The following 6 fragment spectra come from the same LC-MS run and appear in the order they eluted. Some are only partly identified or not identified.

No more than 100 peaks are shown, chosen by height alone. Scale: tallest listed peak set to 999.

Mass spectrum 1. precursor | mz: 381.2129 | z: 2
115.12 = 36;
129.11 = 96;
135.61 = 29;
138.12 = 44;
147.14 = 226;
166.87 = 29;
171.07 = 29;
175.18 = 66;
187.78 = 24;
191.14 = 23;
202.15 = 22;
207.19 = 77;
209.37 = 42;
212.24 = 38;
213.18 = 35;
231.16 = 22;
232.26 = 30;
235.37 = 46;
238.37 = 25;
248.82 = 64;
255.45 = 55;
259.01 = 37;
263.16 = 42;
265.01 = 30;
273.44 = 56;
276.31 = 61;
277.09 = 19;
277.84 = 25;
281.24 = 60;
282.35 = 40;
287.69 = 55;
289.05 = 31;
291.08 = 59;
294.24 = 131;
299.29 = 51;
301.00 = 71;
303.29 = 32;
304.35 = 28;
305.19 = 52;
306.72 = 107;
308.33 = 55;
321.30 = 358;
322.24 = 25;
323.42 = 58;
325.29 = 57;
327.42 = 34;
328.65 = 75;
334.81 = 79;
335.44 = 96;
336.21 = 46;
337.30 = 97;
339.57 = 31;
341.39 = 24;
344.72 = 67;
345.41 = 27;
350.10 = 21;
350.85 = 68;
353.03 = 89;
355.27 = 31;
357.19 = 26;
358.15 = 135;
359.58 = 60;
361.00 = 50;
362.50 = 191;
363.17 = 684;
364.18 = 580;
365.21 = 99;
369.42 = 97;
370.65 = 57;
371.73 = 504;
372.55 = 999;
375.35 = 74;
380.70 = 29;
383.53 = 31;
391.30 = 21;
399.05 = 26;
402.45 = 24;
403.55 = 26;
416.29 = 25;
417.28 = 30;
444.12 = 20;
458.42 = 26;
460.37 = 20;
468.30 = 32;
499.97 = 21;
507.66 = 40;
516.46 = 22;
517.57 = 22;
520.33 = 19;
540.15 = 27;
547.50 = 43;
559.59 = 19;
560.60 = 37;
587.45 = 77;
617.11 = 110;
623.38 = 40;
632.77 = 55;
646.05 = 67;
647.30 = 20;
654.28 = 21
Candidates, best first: unidentified
Observed mass: 760.411 Da

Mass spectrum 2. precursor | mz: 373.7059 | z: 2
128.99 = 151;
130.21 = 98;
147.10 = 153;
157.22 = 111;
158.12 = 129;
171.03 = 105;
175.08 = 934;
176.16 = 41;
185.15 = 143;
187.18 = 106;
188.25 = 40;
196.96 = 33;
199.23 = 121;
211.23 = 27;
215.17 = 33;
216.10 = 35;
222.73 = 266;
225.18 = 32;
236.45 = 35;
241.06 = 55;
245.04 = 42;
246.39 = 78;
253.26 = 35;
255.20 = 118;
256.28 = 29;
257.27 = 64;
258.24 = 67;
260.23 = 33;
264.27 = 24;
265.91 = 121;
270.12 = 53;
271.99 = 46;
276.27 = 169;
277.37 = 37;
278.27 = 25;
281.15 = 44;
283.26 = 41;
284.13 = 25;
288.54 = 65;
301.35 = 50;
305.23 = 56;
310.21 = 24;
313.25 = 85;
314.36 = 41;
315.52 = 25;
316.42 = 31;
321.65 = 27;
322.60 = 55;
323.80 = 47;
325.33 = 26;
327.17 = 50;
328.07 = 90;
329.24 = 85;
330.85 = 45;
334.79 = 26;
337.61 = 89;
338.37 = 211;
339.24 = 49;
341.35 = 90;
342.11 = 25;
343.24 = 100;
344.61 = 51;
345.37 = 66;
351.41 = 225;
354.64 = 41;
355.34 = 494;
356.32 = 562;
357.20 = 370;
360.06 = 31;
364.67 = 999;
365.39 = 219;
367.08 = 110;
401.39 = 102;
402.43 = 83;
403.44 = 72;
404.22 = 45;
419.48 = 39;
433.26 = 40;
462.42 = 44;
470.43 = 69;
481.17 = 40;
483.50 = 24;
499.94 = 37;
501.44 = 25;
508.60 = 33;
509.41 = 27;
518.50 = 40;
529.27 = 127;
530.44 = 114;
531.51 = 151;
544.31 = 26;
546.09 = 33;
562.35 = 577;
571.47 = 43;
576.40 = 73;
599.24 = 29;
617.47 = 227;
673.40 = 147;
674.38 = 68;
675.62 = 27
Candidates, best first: no peptide assigned
Observed mass: 745.397 Da

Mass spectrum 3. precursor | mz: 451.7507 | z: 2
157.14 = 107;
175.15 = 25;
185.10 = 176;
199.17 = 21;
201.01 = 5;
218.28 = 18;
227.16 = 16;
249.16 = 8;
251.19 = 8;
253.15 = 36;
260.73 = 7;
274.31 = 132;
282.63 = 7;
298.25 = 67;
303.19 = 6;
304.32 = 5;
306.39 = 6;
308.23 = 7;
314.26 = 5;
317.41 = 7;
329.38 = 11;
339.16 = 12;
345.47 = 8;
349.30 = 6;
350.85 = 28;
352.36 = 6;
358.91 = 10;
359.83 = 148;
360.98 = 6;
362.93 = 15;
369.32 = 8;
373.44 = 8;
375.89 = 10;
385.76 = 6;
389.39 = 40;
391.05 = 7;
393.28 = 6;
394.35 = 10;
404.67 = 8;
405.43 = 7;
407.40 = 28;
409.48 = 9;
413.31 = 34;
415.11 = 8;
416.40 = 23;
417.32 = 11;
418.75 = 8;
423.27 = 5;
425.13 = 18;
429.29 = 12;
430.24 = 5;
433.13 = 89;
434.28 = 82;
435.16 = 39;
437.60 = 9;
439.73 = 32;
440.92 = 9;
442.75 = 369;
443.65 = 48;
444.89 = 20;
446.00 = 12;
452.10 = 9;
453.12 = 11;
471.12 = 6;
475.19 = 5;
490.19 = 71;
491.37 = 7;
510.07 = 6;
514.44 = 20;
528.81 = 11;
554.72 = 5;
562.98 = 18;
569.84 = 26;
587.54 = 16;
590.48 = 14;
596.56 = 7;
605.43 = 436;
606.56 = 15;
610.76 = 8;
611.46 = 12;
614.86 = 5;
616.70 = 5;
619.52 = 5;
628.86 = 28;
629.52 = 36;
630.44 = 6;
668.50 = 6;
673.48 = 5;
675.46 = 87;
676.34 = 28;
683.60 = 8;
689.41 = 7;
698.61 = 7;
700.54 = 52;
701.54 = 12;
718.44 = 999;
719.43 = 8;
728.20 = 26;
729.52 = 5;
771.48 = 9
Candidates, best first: unassigned
Observed mass: 901.487 Da

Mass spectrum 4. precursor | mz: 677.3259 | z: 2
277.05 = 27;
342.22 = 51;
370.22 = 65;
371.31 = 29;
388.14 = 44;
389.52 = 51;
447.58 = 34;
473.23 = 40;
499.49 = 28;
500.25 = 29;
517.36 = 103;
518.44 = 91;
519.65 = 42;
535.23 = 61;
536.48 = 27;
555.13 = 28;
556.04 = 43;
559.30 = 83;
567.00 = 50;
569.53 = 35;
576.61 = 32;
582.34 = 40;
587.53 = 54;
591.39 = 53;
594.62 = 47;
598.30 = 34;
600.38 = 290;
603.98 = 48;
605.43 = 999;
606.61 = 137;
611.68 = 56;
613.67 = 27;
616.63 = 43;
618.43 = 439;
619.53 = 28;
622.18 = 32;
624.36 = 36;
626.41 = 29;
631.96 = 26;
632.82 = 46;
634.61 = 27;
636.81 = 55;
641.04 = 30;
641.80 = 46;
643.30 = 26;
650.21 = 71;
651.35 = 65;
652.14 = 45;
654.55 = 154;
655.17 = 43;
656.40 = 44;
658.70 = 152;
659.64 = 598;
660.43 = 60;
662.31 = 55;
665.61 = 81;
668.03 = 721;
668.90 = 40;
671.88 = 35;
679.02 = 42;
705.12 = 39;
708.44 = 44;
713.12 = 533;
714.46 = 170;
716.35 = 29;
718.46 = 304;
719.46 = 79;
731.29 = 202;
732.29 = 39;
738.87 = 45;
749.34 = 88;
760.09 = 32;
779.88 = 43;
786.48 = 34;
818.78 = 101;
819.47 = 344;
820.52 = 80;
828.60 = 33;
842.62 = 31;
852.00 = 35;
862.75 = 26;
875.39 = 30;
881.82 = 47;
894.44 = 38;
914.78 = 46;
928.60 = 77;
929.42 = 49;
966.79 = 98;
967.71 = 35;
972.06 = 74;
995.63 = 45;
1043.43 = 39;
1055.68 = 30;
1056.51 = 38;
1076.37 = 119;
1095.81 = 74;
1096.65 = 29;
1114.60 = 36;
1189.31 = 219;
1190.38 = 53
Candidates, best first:
- EEEFTLSEEIK [98%]
Calculated monoisotopic mass: 1352.6347 Da | Source protein: ABC-type glycerol-3-phosphate transport system, substrate-binding protein (SAMN02745229_00490, A0A1M5T5D0) | Observed mass: 1352.637 Da | Residues the ladder does not order: S7-K11
Peak labels: 370.22 is b3-H2O, 388.14 is b3, 517.36 is b4-H2O, 535.23 is b4, 605.43 is y5, 606.61 is y5 M+1, 618.43 is b5-H2O, 619.53 is b5-H2O M+1, 668.03 is prec-H2O++, 718.46 is y6, 719.46 is y6 M+1, 731.29 is b6-H2O, 732.29 is b6-H2O M+1, 749.34 is b6, 819.47 is y7, 820.52 is y7 M+1, 966.79 is y8, 967.71 is y8 M+1, 1076.37 is b9-H2O

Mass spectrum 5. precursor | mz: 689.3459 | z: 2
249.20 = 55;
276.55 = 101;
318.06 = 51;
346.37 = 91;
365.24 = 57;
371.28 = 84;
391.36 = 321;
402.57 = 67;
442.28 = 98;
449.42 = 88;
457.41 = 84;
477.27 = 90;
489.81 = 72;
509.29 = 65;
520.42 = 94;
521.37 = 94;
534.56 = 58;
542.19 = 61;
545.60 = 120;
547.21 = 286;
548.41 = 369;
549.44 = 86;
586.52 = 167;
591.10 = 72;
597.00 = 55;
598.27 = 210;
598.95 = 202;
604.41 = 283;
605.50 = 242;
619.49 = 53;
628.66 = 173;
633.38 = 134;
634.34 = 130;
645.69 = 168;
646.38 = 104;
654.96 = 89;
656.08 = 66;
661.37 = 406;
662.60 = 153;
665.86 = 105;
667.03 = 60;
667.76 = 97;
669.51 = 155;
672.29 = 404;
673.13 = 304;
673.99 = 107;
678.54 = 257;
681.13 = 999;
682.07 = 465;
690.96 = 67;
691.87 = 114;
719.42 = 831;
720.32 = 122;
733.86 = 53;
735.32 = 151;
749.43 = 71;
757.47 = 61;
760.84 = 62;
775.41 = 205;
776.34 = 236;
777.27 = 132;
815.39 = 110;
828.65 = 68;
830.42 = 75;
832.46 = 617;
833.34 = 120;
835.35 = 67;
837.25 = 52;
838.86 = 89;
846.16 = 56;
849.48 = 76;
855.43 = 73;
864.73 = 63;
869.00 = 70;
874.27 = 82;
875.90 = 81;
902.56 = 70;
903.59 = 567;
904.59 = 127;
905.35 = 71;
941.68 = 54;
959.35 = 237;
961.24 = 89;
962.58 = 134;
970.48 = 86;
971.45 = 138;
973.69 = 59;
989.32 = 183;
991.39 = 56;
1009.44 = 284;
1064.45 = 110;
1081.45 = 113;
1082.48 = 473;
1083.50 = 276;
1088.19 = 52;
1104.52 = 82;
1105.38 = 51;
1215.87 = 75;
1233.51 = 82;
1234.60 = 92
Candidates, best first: unidentified
Observed mass: 1376.677 Da

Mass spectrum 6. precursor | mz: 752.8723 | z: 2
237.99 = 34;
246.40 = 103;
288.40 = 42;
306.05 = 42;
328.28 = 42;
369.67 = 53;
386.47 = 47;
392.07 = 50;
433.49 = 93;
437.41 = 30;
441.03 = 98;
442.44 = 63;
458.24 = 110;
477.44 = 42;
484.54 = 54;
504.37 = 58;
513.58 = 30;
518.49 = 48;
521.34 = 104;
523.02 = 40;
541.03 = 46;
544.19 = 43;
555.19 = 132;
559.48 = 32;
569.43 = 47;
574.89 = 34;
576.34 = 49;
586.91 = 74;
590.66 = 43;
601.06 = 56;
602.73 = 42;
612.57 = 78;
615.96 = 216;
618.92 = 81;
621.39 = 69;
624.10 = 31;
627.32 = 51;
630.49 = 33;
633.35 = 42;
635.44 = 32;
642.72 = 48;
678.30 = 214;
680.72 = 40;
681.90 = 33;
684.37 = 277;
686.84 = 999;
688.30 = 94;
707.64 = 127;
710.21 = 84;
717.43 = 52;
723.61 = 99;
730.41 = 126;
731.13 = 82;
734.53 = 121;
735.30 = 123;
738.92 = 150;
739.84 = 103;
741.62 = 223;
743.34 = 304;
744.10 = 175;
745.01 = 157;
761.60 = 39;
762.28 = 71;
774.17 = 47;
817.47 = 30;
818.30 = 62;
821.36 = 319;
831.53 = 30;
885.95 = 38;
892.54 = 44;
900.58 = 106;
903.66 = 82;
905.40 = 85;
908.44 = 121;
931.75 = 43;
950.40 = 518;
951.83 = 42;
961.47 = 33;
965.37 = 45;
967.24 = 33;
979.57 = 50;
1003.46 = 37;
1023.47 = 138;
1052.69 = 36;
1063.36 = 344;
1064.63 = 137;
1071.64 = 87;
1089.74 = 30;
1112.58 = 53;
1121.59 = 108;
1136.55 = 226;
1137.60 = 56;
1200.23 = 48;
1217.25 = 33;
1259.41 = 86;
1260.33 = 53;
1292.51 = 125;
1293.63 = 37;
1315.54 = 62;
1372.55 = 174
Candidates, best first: unassigned
Observed mass: 1503.730 Da

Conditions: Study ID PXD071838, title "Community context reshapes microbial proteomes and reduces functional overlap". Seven gut bacterial species were grown in YCFA medium with wheat straw fiber or fructose as single cultures, pairwise cultures and four-member consortia to test how community partners reshape each species' proteome. Cell pellets and culture supernatants were profiled by GeLC-MS/MS or fractionated shotgun proteomics. Digestion: trypsin. Note that fragmentation was by CID. MS2 resolution: low (0.5 m/z tolerance).